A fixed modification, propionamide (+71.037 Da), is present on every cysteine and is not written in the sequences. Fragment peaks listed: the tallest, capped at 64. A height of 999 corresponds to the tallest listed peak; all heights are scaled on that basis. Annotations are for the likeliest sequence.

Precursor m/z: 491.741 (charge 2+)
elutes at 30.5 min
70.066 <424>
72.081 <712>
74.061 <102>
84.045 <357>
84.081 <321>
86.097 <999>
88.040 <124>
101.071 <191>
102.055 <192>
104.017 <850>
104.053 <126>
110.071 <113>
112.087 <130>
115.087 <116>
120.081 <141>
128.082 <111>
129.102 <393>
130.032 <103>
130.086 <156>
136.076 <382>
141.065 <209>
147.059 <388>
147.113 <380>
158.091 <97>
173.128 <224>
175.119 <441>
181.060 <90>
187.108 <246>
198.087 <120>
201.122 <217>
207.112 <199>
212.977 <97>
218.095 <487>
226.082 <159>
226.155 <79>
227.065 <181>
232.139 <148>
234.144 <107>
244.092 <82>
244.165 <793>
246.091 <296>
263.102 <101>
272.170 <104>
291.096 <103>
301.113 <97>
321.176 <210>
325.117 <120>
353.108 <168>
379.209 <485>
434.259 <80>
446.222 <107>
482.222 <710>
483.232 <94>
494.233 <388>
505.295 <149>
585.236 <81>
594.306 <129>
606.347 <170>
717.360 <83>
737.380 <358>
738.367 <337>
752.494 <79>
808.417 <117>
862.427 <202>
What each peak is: 147.113 [y1], 234.144 [y2], 321.176 [y3], 434.259 [y4], 505.295 [y5], 606.347 [y6], 737.380 [y7], 808.417 [y8], 246.091 [b2], 129.102 [y1-H2O], 130.086 [y1-NH3], 147.059 [a1], 218.095 [a2], 483.232 [parent-NH3^2], 74.061 [immonium T], 84.081 [immonium K-NH3], 86.097 [immonium L/I], 104.053 [immonium M]
Call: CAMTALSSK, 0.99
Modifications: only the fixed ones; Formula: C39H71N11O14S2; Calculated monoisotopic mass: 981.4623 Da; Share of listed intensity explained: 32%; Protein match: T-complex protein 1 subunit eta (CCT7, Q2NKZ1); Position in protein: 158-166; Neutral mass: 981.467 Da; Order not fixed by the main ion series: none

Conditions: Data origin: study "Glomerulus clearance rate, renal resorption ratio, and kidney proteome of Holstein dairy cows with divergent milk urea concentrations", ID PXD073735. Source species: Bos taurus. The sample: strain: German Holstein; material: kidney cortex and medulla; medium: total mixed ration, 15% crude protein. Digestion protease: trypsin. The instrument in this experiment was Q Exactive HF.